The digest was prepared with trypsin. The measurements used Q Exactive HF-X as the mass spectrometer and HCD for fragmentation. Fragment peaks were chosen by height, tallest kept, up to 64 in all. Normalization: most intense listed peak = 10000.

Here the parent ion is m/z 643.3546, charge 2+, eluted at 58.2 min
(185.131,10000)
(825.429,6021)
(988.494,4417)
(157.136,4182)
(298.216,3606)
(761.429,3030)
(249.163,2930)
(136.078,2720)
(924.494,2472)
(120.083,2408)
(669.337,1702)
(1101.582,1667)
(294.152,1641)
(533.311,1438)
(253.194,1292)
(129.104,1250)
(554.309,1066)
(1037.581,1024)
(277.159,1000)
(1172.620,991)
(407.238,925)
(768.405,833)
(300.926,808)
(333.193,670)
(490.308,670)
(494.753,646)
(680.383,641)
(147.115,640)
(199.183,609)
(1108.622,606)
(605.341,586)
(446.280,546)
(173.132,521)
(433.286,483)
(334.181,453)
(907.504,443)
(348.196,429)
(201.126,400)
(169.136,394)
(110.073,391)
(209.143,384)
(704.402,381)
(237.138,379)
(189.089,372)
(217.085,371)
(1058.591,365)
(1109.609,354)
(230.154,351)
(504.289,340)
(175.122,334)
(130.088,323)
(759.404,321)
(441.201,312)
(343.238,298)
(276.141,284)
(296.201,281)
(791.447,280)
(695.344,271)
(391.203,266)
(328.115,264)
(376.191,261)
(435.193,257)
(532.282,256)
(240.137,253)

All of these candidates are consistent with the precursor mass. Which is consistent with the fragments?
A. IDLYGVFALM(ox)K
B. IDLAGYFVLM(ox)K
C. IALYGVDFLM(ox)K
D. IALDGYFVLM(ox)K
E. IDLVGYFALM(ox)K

Final answer: C, IALYGVDFLM(ox)K.

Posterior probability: 0.99
Ion assignments:
* 120.083 = imm F
* 129.104 = y1-H2O
* 130.088 = y1-NH3
* 136.078 = imm Y
* 147.115 = y1
* 157.136 = a2
* 185.131 = b2
* 230.154 = y2-CH4SO
* 249.163 = LY-CO internal
* 276.141 = y2-H2O
* 277.159 = LY internal
* 294.152 = y2
* 298.216 = b3
* 334.181 = LYG internal
* 343.238 = y3-CH4SO
* 348.196 = ALY internal
* 376.191 = y6-NH3++
* 407.238 = y3
* 435.193 = YGVD internal
* 490.308 = y4-CH4SO
* 494.753 = y8++
* 554.309 = y4
* 605.341 = y5-CH4SO
* 669.337 = y5
* 761.429 = y7-CH4SO
* 768.405 = y6
* 825.429 = y7
* 924.494 = y8-CH4SO
* 988.494 = y8
* 1037.581 = y9-CH4SO
* 1101.582 = y9
* 1108.622 = y10-CH4SO
* 1172.620 = y10